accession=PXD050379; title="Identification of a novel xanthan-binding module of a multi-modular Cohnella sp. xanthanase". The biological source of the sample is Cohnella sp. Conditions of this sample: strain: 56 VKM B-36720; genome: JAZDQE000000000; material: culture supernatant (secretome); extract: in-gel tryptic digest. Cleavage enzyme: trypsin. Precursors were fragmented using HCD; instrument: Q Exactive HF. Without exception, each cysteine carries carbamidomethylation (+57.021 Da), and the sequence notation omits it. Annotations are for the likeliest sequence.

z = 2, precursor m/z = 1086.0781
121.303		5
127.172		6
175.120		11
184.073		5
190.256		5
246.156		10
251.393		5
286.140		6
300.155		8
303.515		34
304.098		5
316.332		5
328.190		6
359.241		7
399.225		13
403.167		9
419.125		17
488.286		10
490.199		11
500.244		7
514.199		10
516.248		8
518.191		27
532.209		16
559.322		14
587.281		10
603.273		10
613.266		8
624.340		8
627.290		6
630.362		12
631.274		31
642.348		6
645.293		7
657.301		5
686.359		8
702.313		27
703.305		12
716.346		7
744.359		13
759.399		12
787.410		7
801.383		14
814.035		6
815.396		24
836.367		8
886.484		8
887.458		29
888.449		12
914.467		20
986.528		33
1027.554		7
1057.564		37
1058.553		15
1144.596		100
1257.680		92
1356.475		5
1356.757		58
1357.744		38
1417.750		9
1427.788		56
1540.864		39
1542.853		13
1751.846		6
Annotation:
| m/z | ion |
|---|---|
| 1144.596 | y11 |
| 1257.680 | y12 |
| 1356.757 | y13 |
| 1427.788 | y14 |
| 1540.864 | y15 |
| 1057.564 | y10 |
| 986.528 | y9 |
| 631.274 | b6 |
| 887.458 | y8 |
| 815.396 | b8 |
| 914.467 | b9 |
| 419.125 | int DGMD |
| 532.209 | b5 |
| 559.322 | y5 |
| 744.359 | b7 |
| 399.225 | int DVLA |
| 759.399 | y7 |
| 630.362 | y6 |
| 175.120 | y1 |
| 514.199 | b5-H2O |
| 488.286 | y4 |
| 246.156 | y2 |
| 403.167 | int GMDV |
| 613.266 | b6-H2O |
| 359.241 | y3 |
| 1027.554 | b10 |
| 286.140 | b3 |
| 304.098 | int DGM |
First choice: IDGMDVLAVISAVQEAAEIAR
ID confidence: very high
Runners-up: n/a
Mods: none | Elemental formula: C93H159N25O32S | Monoisotopic mass: 2170.1304 Da